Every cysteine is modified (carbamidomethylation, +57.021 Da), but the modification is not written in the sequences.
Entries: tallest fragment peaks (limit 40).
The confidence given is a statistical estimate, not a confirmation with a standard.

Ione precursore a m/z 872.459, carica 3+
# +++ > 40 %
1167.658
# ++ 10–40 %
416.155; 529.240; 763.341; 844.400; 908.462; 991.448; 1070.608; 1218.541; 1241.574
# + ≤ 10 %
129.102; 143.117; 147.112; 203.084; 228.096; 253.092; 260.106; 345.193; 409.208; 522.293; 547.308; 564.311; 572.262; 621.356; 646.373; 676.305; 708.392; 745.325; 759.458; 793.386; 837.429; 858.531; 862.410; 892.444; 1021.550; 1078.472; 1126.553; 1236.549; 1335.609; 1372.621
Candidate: DHYIFSVESTGVLPPDVLVSEAIK (99%)
Modified residues: none; Elemental formula: C120H187N27O38; Monoisotopic mass: 2614.3530 Da; Explained intensity: 79%; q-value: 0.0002; Residues whose order the peaks leave open: D1-H2, T10-G11, P15-D16, S20-I23
Labelled peaks: 1167.66 -> y11, 991.45 -> b8, 1218.54 -> b11-H2O, 416.16 -> b3, 1070.61 -> y10, 844.40 -> b7-H2O, 529.24 -> b4, 763.34 -> b6, 676.31 -> b5, 745.33 -> b6-H2O, 621.36 -> internal-PPDVLV, 253.09 -> b2, 409.21 -> internal-PPDV, 1335.61 -> b12, 522.29 -> internal-PPDVL, 1236.55 -> b11, 759.46 -> y7, 547.31 -> y5, 862.41 -> b7, 1078.47 -> b9, 129.10 -> y1-H2O, 147.11 -> y1, 646.37 -> y6, 858.53 -> y8

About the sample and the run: Experimental condition: material: cells. Proteins were proteolysed with trypsin. Measurements were performed with Orbitrap Fusion Lumos as the instrument.